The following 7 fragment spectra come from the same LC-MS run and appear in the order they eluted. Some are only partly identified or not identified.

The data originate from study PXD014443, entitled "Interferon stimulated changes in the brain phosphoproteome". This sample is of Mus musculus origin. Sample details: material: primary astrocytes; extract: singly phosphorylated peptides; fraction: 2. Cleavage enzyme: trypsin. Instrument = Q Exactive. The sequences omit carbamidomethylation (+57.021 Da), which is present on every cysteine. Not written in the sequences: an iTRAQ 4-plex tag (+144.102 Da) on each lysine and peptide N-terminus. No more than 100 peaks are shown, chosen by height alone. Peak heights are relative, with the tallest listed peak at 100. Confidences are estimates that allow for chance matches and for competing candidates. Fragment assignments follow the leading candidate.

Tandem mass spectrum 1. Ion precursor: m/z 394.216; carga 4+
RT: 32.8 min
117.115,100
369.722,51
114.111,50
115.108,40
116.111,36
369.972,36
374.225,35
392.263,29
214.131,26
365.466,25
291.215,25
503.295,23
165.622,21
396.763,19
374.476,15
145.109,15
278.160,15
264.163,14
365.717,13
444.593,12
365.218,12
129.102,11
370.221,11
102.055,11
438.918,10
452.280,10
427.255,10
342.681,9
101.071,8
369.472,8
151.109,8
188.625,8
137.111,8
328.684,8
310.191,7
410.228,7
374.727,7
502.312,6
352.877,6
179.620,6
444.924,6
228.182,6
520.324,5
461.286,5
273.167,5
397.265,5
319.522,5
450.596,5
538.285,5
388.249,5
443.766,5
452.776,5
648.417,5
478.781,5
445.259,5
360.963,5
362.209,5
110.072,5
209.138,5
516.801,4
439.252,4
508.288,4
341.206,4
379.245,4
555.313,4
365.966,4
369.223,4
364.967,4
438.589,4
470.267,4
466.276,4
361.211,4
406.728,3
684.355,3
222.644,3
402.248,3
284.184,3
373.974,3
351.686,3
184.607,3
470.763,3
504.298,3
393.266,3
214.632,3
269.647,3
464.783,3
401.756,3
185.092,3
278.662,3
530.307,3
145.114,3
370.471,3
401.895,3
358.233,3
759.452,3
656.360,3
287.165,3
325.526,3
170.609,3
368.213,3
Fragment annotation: y1+ 291.215 | y2+ 392.263 | y3+ 520.324 | y4++ 396.763 | y5++ 461.286 | b1++ 151.109 | b2+ 358.233 | b2++ 179.620 | y3-H2O+ 502.312 | y3-NH3+ 503.295 | y4-NH3++ 388.249 | y5-H2O++ 452.280 | y6-NH3++ 516.801 | b2-NH3+ 341.206 | b3-H3PO4+ 427.255 | b3-H3PO4++ 214.131 | b4-H3PO4+ 555.313 | b4-H3PO4++ 278.160 | b5-H3PO4+ 684.355 | b5-H3PO4++ 342.681 | b6-H3PO4++ 478.781 | precursor-H3PO4++++ 369.722 | QEK internal 530.307 | imm. Q 101.071 | imm. E 102.055 | cleaved tag 145.109 | reporter ion 114.111 | reporter ion 115.108 | reporter ion 116.111 | reporter ion 117.115 | b3-H3PO4++ iso1 214.632 | b4-H3PO4++ iso1 278.662 | precursor-H3PO4++++ iso1 369.972 | precursor-H3PO4++++ iso2 370.221 | precursor-H3PO4++++ iso3 370.471 | y2+ iso1 393.266 | y4++ iso1 397.265 | y3-NH3+ iso1 504.298
Leading candidate: RGS[Phospho]QEKQTK
P(correct): 0.99
Competing matches: none found
Mods: phosphorylation on S3; Matched intensity: 60%; Bonds covered: 7 of 8; Protein: Bcl-2-associated transcription factor 1 (Bclaf1, Q8K019)

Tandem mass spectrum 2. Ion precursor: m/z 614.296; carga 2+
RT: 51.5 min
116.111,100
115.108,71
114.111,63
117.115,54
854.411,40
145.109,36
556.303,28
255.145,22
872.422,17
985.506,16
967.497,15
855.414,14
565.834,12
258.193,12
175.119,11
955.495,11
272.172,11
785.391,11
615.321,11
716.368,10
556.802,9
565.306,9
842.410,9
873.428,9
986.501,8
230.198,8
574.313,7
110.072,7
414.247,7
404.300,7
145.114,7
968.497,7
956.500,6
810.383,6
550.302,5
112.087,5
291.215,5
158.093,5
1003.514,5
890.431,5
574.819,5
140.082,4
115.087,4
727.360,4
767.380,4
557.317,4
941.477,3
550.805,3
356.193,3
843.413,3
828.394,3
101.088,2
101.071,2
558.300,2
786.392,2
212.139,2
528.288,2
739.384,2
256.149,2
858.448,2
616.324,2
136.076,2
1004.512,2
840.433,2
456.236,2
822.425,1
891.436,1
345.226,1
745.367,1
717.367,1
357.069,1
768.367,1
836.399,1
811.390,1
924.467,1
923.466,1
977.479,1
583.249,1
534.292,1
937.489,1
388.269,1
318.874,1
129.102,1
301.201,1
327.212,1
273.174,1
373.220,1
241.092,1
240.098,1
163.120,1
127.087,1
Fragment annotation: y1+ 175.119 | y2+ 272.172 | y3+ 373.220 | y5+ 558.300 | y7+ 716.368 | b1+ 258.193 | b2+ 345.226 | y1-NH3+ 158.093 | y2-NH3+ 255.145 | y3-NH3+ 356.193 | y8-H3PO4+ 785.391 | y9-H3PO4+ 872.422 | b2-H2O+ 327.212 | b3-H3PO4+ 414.247 | b8-H3PO4+ 858.448 | b9-H3PO4+ 955.495 | a1+ 230.198 | precursor-H3PO4++ 565.306 | imm. Q 101.071 | imm. R-NH3 112.087 | cleaved tag 145.109 | reporter ion 114.111 | reporter ion 115.108 | reporter ion 116.111 | reporter ion 117.115 | y2-NH3+ iso1 256.149 | y2+ iso1 273.174 | y7+ iso1 717.367 | y8-H3PO4+ iso1 786.392 | y9-H3PO4+ iso1 873.428 | b9-H3PO4+ iso1 956.500
Leading candidate: LSS[Phospho]TGGQTPR
P(correct): 0.99
Competing matches: none found
Mods: phosphorylation on S3; Matched intensity: 62%; Bonds covered: 7 of 9; Protein: Protein IWS1 homolog (Iws1, Q8C1D8)

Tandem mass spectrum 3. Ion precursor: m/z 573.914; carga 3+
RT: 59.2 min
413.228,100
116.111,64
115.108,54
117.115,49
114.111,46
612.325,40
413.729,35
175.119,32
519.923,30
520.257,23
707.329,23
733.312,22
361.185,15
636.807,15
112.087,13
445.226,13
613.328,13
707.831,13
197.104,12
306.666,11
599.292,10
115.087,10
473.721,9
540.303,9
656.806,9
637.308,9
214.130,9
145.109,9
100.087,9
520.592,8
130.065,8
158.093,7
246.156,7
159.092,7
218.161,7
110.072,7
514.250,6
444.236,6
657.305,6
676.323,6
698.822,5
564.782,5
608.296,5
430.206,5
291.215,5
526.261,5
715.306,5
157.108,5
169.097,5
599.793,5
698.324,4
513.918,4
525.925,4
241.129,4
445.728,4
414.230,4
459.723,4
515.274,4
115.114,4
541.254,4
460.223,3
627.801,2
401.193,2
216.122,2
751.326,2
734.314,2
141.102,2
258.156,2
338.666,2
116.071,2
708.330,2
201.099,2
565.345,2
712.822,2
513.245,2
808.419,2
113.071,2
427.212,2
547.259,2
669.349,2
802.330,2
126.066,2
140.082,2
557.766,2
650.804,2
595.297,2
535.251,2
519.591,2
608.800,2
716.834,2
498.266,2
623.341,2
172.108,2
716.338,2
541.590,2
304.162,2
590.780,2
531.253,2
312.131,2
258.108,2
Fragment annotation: y1+ 175.119 | y5+ 676.323 | y5++ 338.666 | y7++ 445.226 | b1+ 246.156 | b2+ 361.185 | y1-H2O+ 157.108 | y1-NH3+ 158.093 | y2-CH4SO+ 258.156 | y3-CH4SO+ 444.236 | y4-CH4SO+ 515.274 | y5-CH4SO+ 612.325 | y5-CH4SO++ 306.666 | y7-CH4SO++ 413.228 | b3-H3PO4+ 430.206 | b4-H3PO4+ 531.253 | b6-H3PO4+ 733.312 | b8-H3PO4++ 473.721 | b10-H3PO4++ 557.766 | b11-H3PO4++ 650.804 | a1+ 218.161 | precursor-H3PO4+++ 541.254 | imm. R-NH3 112.087 | imm. W 159.092 | cleaved tag 145.109 | reporter ion 114.111 | reporter ion 115.108 | reporter ion 115.114 | reporter ion 116.111 | reporter ion 117.115 | y7-CH4SO++ iso1 413.729 | y7-CH4SO++ iso2 414.230 | y7++ iso1 445.728 | precursor-H3PO4+++ iso1 541.590 | y5-CH4SO+ iso1 613.328 | b6-H3PO4+ iso1 734.314
Leading candidate: TDS[Phospho]TSDGRPAWM[Oxidation]R
P(correct): 0.70
Competing matches: TDSTS[Phospho]DGRPAWM[Oxidation]R (0.20); TDST[Phospho]SDGRPAWM[Oxidation]R (0.10)
The peaks do not settle the modification site.
Protein: Cytoplasmic dynein 1 heavy chain 1 (Dync1h1, Q9JHU4)

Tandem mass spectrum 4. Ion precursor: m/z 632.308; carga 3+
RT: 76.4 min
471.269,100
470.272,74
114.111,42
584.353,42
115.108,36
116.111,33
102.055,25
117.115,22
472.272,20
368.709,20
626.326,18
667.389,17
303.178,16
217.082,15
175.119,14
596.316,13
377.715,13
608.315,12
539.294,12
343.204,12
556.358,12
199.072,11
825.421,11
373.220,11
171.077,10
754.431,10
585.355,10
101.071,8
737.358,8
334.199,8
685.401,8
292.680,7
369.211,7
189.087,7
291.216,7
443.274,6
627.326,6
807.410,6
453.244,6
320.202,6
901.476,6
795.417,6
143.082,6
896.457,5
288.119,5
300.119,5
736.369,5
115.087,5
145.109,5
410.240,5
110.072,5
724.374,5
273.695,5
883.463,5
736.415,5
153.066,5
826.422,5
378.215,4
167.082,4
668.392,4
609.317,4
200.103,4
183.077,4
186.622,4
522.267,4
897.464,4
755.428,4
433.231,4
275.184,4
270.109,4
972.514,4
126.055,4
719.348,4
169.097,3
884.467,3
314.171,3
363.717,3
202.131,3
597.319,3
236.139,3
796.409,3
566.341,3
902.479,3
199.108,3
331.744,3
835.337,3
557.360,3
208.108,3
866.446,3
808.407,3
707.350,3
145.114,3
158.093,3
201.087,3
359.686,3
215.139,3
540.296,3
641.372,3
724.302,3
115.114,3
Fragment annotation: y1+ 175.119 | y3+ 373.220 | y4+ 470.272 | y6+ 724.302 | b1+ 202.131 | b2+ 303.178 | b4+ 471.269 | b5+ 584.353 | b6+ 685.401 | b8+ 901.476 | b9+ 972.514 | y1-NH3+ 158.093 | y4-NH3+ 453.244 | y5-H3PO4+ 539.294 | y6-H3PO4+ 626.326 | y7-NH3+ 835.337 | y8-H3PO4+ 825.421 | y9-H3PO4+ 896.457 | b5-H2O+ 566.341 | b6-H2O+ 667.389 | b8-H2O+ 883.463 | a2+ 275.184 | a4+ 443.274 | a5+ 556.358 | AA-CO internal 115.087 | AA internal 143.082 | PA internal 169.097 | TS-H2O internal 171.077 | EA-H2O internal 183.077 | TS internal 189.087 | SE-H2O internal 199.072 | TP internal 199.108 | AQ internal 200.103 | EA internal 201.087 | LT internal 215.139 | SE internal 217.082 | SEA-H2O internal 270.109 | SEA internal 288.119 | imm. Q 101.071 | imm. E 102.055 | cleaved tag 145.109 | reporter ion 114.111 | reporter ion 115.108 | reporter ion 115.114 | reporter ion 116.111 | reporter ion 117.115 | b4+ iso1 472.272 | y5-H3PO4+ iso1 540.296 | a5+ iso1 557.360 | b5+ iso1 585.355 | y6-H3PO4+ iso1 627.326 | b6-H2O+ iso1 668.392 | y8-H3PO4+ iso1 826.422 | b8-H2O+ iso1 884.467 | y9-H3PO4+ iso1 897.464 | b8+ iso1 902.479
Leading candidate: GTPALTSEAAQSS[Phospho]PPTR
P(correct): 0.95
Competing matches: none found
Mods: phosphorylation on S13; Matched intensity: 74%; Bonds covered: 11 of 16; Protein: Ras-associating and dilute domain-containing protein (Radil, Q69Z89)

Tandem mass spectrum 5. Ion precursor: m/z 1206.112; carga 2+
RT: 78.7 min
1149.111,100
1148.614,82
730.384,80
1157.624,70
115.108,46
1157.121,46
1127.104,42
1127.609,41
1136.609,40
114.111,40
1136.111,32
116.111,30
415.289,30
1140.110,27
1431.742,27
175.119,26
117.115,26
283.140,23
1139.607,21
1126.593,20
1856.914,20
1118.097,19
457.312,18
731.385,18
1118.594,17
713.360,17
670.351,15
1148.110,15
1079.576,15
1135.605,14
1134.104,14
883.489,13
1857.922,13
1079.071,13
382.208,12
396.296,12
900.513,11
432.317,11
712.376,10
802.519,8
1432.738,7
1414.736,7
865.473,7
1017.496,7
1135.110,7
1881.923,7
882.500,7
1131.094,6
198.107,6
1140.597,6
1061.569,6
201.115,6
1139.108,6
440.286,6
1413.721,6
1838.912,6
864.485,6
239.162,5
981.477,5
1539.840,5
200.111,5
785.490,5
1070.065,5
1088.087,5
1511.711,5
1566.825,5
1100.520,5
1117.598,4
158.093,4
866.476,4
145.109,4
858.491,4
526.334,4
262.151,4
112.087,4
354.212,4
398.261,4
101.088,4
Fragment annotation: y1+ 175.119 | y2+ 262.151 | y7+ 730.384 | y10+ 1017.496 | y14+ 1511.711 | b2+ 457.312 | b5+ 785.490 | b6+ 900.513 | y1-NH3+ 158.093 | y7-H2O+ 712.376 | y7-NH3+ 713.360 | b2-NH3+ 440.286 | b3-H2O+ 526.334 | b6-H2O+ 882.500 | b6-NH3+ 883.489 | b19-H3PO4++ 1070.065 | precursor-H3PO4++ 1157.121 | PGQ internal 283.140 | PGQV internal 382.208 | imm. R-NH3 112.087 | cleaved tag 145.109 | reporter ion 114.111 | reporter ion 115.108 | reporter ion 116.111 | reporter ion 117.115 | y7+ iso1 731.385 | precursor-H3PO4++ iso1 1157.624
Leading candidate: RRSIQDLTVT[Phospho]GTEPGQVSSR
P(correct): 0.65
Competing matches: RRSIQDLT[Phospho]VTGTEPGQVSSR (0.15); RRSIQDLTVTGT[Phospho]EPGQVSSR (0.10)
The peaks do not settle the modification site.
Protein: Mitogen-activated protein kinase kinase kinase 7 (Map3k7, Q62073)

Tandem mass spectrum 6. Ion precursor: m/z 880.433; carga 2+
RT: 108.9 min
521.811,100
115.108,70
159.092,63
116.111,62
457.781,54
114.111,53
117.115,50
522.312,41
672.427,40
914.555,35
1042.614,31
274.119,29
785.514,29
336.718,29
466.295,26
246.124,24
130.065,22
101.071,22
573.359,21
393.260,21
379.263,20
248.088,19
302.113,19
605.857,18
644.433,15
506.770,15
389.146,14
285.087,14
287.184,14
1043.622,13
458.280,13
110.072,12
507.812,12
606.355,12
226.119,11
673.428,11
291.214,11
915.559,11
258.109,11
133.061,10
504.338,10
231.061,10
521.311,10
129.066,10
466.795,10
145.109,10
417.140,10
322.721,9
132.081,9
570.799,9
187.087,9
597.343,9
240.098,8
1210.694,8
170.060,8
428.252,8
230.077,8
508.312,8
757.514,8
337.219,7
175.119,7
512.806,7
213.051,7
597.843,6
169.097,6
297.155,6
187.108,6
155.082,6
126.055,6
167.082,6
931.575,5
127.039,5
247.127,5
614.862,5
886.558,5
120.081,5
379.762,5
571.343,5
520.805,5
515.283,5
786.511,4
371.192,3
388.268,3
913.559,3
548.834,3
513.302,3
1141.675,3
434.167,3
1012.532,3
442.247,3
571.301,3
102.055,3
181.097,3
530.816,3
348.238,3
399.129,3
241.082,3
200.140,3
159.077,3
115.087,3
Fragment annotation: y1+ 133.061 | y2+ 248.088 | y3+ 434.167 | b2+ 504.338 | b6+ 1012.532 | b6++ 506.770 | b7++ 570.799 | y2-H2O+ 230.077 | y2-NH3+ 231.061 | y3-NH3+ 417.140 | b3-H3PO4+ 573.359 | b4-H3PO4+ 672.427 | b5-H3PO4+ 785.514 | b6-H3PO4+ 914.555 | b6-H3PO4++ 457.781 | b7-H3PO4+ 1042.614 | b7-H3PO4++ 521.811 | b8-H3PO4+ 1141.675 | b8-H3PO4++ 571.343 | b9-H3PO4++ 614.862 | VS-H2O internal 169.097 | VS internal 187.108 | EQ-H2O internal 240.098 | SW-CO internal 246.124 | EQ internal 258.109 | SW internal 274.119 | WD internal 302.113 | IEQ internal 371.192 | SWD internal 389.146 | imm. Q 101.071 | imm. E 102.055 | imm. W 159.092 | cleaved tag 145.109 | reporter ion 114.111 | reporter ion 115.108 | reporter ion 116.111 | reporter ion 117.115 | SW-CO internal iso1 247.127 | b6-H3PO4++ iso1 458.280 | b7-H3PO4++ iso1 522.312 | b7++ iso1 571.301 | b4-H3PO4+ iso1 673.428 | b5-H3PO4+ iso1 786.511 | b6-H3PO4+ iso1 915.559 | b7-H3PO4+ iso1 1043.622
Leading candidate: SKS[Phospho]VIEQVSWDN
P(correct): 0.55
Competing matches: S[Phospho]KSVIEQVSWDN (0.40)
The peaks do not settle the modification site.
Protein: Myosin phosphatase Rho-interacting protein (Mprip, P97434)

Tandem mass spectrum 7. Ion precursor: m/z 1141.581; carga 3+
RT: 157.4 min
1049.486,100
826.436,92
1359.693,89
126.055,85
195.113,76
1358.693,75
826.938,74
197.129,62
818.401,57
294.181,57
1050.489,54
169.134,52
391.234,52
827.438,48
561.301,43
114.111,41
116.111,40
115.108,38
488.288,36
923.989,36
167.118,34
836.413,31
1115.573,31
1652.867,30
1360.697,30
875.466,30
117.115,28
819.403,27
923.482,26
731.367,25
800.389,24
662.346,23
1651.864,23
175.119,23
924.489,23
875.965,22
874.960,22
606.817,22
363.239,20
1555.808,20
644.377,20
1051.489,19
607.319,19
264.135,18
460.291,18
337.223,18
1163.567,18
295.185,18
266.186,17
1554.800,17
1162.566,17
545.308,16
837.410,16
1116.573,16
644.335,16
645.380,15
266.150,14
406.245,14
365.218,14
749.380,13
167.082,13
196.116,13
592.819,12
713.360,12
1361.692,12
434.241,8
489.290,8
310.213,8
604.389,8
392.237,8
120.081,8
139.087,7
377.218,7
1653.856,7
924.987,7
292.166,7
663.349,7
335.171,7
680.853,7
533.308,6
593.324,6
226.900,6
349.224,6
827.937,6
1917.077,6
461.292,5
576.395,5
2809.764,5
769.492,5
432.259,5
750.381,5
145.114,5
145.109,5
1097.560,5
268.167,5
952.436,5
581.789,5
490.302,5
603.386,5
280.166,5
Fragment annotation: y1+ 175.119 | y9+ 952.436 | y10+ 1049.486 | y11+ 1162.566 | y11++ 581.789 | y13+ 1358.693 | y15+ 1554.800 | y16+ 1651.864 | y16++ 826.436 | y17++ 874.960 | y18++ 923.482 | b3+ 432.259 | b4+ 561.301 | b5+ 662.346 | b6+ 749.380 | b7+ 836.413 | b5-H2O+ 644.335 | b6-H2O+ 731.367 | b7-H2O+ 818.401 | b10-H3PO4+ 1115.573 | a4+ 533.308 | PPA internal 266.150 | PAV internal 268.167 | PPP internal 292.166 | VPP internal 294.181 | PVL internal 310.213 | PPAV internal 365.218 | VPPP internal 391.234 | PPPPV internal 488.288 | PPVPV internal 490.302 | PPVPVL internal 603.386 | cleaved tag 145.109 | reporter ion 114.111 | reporter ion 115.108 | reporter ion 116.111 | reporter ion 117.115 | VPP internal iso1 295.185 | VPPP internal iso1 392.237 | PPPPV internal iso1 489.290 | b5+ iso1 663.349 | b6+ iso1 750.381 | b7-H2O+ iso1 819.403 | y16++ iso1 826.938 | y16++ iso2 827.438 | y16++ iso3 827.937 | b7+ iso1 837.410 | y17++ iso1 875.466 | y17++ iso2 875.965 | y18++ iso1 923.989 | y18++ iso2 924.489 | y18++ iso3 924.987 | y10+ iso1 1050.489 | y10+ iso2 1051.489 | b10-H3PO4+ iso1 1116.573 | y11+ iso1 1163.567 | y13+ iso1 1359.693 | y13+ iso2 1360.697 | y13+ iso3 1361.692 | y15+ iso1 1555.808 | y16+ iso1 1652.867 | y16+ iso2 1653.856
Leading candidate: VSTETSSPLS[Phospho]PPAVPPPPVPVLPGTSSSQTER
P(correct): 0.95
Competing matches: none found
Mods: phosphorylation on S10; Matched intensity: 70%; Bonds covered: 14 of 31; Protein: Ras and Rab interactor 1 (Rin1, Q921Q7)